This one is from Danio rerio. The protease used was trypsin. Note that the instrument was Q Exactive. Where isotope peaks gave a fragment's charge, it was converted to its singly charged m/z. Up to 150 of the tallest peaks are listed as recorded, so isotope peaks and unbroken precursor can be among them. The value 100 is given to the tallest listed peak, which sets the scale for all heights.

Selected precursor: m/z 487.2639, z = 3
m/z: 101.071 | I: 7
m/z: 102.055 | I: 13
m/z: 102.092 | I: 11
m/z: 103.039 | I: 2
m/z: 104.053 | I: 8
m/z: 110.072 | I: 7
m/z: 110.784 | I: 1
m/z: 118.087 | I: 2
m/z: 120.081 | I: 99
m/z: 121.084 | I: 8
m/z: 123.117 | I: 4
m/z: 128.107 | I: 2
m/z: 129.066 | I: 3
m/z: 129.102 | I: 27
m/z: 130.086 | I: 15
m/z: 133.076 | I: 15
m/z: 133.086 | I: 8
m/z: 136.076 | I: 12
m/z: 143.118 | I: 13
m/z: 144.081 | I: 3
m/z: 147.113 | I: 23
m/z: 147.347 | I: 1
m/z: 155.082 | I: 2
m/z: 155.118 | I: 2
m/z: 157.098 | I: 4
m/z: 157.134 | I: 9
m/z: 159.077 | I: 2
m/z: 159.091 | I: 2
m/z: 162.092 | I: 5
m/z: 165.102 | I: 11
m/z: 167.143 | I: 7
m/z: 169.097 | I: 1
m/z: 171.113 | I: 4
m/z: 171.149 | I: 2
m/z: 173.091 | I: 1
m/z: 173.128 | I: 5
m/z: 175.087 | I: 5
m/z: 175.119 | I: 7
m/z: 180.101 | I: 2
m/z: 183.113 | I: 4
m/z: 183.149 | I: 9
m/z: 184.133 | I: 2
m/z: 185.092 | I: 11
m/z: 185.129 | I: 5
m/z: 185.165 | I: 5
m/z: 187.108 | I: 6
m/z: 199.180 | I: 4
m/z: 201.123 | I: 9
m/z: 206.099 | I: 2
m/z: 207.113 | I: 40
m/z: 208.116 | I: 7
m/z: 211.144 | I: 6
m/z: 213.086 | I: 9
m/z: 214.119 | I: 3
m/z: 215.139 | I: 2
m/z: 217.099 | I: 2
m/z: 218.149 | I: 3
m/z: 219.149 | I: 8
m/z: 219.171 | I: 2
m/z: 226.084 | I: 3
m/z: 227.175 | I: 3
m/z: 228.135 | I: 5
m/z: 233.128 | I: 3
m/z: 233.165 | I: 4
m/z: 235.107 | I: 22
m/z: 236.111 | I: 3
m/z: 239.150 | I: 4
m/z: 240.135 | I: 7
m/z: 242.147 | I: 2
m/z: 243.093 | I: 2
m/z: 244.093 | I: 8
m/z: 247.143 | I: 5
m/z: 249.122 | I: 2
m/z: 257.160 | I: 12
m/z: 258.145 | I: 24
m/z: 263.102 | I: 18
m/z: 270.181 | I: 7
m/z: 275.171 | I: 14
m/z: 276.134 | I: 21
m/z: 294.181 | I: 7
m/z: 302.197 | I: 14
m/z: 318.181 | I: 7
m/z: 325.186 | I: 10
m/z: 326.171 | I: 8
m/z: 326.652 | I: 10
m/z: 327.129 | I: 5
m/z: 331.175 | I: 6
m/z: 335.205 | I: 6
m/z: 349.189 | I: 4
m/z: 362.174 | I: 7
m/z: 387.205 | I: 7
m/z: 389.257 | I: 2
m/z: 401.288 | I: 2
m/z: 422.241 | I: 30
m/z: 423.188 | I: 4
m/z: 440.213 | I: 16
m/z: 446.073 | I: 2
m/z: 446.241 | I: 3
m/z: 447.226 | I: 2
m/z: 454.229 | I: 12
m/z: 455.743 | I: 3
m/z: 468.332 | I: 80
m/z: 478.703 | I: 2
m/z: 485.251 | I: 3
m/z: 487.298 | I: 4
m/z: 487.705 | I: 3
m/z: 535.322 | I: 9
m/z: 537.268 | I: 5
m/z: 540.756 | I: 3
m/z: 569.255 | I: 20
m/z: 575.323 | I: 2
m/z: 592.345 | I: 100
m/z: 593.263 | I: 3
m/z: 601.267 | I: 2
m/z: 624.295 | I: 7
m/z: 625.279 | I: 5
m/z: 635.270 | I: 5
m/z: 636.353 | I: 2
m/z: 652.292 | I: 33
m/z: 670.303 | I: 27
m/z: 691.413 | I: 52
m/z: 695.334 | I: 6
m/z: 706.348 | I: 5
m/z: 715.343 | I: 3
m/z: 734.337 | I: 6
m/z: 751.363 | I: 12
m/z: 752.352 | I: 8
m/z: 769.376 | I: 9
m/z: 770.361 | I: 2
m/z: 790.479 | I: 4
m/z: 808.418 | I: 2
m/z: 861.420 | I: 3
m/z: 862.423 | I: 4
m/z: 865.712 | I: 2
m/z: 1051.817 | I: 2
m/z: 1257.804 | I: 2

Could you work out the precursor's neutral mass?
Take the m/z, subtract 1.00728, multiply what remains by 3, and you get 1458.770 Da.

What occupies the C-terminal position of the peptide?
K = lysine.

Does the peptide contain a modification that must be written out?
No modification to report.

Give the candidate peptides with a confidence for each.
DPLNETVVGLFQK
Assignment confidence: confident, 99%

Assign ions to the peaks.
y1	147.113
y2	275.171
y3	422.241
y4	535.322
y5	592.345
y6	691.413
y7	790.479
b2	213.086
b3	326.171
b4	440.213
b5	569.255
b6	670.303
b7	769.376
y1-H2O	129.102
y1-NH3	130.086
y2-H2O	257.160
y2-NH3	258.145
y5-NH3	575.323
b4-NH3	423.188
b6-H2O	652.292
b7-H2O	751.363
b7-NH3	752.352
a2	185.092
internal-GL-CO	143.118
internal-VG	157.098
internal-GL	171.113
internal-TV-CO	173.128
internal-TV-H2O	183.113
internal-PL-CO	183.149
internal-TV	201.123
internal-PL	211.144
internal-NE-H2O	226.084
internal-LN	228.135
internal-NE	244.093
internal-VGL	270.181
internal-FQ	276.134
internal-GLF	318.181
internal-PLN	325.186
internal-GLFQ	446.241
internal-PLNE	454.229
Imm-Q	101.071
Imm-E	102.055
Imm-F	120.081
Imm-F 13C	121.084

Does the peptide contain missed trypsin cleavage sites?
There are none.

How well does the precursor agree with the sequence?
The error is -1.4 ppm, given a calculated m/z of 487.2646.